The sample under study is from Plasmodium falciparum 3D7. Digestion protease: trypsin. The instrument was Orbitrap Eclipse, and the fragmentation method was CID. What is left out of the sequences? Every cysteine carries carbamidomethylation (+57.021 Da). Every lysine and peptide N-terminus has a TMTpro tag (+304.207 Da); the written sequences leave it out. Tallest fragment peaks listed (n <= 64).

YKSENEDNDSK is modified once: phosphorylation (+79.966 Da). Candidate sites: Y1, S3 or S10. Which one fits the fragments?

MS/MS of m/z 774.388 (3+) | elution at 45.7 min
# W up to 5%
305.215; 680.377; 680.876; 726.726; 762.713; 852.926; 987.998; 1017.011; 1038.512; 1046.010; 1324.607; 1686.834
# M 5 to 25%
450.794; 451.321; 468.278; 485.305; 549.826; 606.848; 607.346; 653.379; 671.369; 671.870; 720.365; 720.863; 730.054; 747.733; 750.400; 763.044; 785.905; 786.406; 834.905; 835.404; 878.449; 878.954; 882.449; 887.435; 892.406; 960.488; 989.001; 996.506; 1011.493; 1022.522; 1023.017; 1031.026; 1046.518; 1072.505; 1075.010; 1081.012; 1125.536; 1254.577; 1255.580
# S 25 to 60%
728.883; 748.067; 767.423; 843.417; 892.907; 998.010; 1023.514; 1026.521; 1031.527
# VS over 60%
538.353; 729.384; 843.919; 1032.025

Answer: S3 (YKS(ph)ENEDNDSK). A fit to b(2)^2 at 450.794 and b(1) at 468.278 is obtained with S3 and not with Y1. The signal assigned to y(2) at 538.353, y(4) at 767.423 and y(5) at 882.449 is compatible with S3 and not with S10.

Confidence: secure
Annotation:
mz,ion
451.321,y(1)
538.353,y(2)
653.379,y(3)
767.423,y(4)
882.449,y(5)
1011.493,y(6)
1125.536,y(7)
1254.577,y(8)
468.278,b(1)
450.794,b(2)^2
892.406,b(9)^2
750.400,y(4)-NH3
878.449,y(10)-H3PO4^2
485.305,b(3)-H3PO4^2
549.826,b(4)-H3PO4^2
606.848,b(5)-H3PO4^2
671.369,b(6)-H3PO4^2
728.883,b(7)-H3PO4^2
785.905,b(8)-H3PO4^2
843.417,b(9)-H3PO4^2
305.215,tag ion
607.346,b(5)-H3PO4^2 iso1
671.870,b(6)-H3PO4^2 iso1
729.384,b(7)-H3PO4^2 iso1
786.406,b(8)-H3PO4^2 iso1
892.907,b(9)^2 iso1
1255.580,y(8) iso1